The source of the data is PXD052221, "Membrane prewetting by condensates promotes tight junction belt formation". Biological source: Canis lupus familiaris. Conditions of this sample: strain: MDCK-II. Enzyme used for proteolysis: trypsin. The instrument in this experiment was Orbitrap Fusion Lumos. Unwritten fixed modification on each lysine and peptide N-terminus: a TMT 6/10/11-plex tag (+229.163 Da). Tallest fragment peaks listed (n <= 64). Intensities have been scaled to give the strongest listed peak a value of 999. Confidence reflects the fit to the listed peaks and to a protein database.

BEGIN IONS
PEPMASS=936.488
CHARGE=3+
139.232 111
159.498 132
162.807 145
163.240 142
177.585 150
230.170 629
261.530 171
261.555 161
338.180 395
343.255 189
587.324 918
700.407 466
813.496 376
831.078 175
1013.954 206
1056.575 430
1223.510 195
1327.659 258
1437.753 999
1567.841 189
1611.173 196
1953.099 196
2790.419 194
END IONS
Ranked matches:
1. LEDLLQDAQDEKEQLNEYR | 90%
Chemical formula: C115[13C]8H197N29[15N]2O43
Theoretical neutral mass: 2806.4391 Da
Explained intensity: 63%
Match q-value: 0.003
Protein match: Plectin (PLEC, A0A8I3N0L9)
Species: Canis lupus
Measured neutral mass: 2806.442 Da
Peak identities:
1437.753  y9
587.324  b3
230.170  cleaved tag
700.407  b4
1056.575  b7
338.180  y2
813.496  b5
343.255  b1